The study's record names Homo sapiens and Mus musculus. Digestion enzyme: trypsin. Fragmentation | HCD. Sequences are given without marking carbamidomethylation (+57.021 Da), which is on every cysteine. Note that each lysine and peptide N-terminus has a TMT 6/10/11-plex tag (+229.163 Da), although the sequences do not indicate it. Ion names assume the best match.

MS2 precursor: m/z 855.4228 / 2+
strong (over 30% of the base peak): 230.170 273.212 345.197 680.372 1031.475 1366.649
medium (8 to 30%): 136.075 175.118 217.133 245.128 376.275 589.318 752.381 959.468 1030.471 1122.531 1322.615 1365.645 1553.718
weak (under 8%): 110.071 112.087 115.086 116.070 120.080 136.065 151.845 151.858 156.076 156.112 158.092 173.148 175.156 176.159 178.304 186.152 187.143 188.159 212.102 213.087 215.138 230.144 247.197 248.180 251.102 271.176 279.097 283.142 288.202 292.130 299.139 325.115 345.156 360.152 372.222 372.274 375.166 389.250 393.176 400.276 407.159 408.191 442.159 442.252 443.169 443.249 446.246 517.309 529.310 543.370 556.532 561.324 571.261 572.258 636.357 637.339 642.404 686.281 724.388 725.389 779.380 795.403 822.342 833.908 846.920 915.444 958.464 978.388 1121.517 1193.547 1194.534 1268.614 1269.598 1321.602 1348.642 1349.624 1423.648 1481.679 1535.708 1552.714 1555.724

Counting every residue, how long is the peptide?
11 residues in total.

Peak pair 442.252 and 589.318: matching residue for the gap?
The distance between the peaks is 147.066, which fits the residue mass of phenylalanine (F), 147.068.

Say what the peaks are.
112.087 (immonium R-NH3) | 120.080 (immonium F) | 136.075 (immonium Y) | 158.092 (y1-NH3) | 175.118 (y1) | 187.143 (internal-TL-CO) | 215.138 (internal-TL) | 217.133 (internal-PF-CO) | 230.170 (intact tag) | 245.128 (internal-PF) | 251.102 (internal-YD-CO) | 271.176 (y2-NH3) | 279.097 (internal-YD) | 288.202 (y2) | 292.130 (internal-YQ) | 345.197 (b1) | 372.222 (y3-NH3) | 375.166 (internal-YQT-H2O) | 389.250 (y3) | 393.176 (internal-YQT) | 407.159 (internal-DYQ) | 408.191 (internal-PFY) | 442.159 (internal-YYD) | 442.252 (b2) | 517.309 (y4) | 561.324 (a3) | 589.318 (b3) | 680.372 (y5) | 686.281 (internal-PFYYD) | 724.388 (a4) | 752.381 (b4) | 795.403 (y6) | 915.444 (b5) | 958.464 (y7) | 1030.471 (b6) | 1121.517 (y8) | 1321.602 (b8) | 1365.645 (y10)

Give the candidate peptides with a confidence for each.
DPFYYDYQTLR
Probability correct: 99%
Other possibilities: -

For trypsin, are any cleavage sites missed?
Count: 0.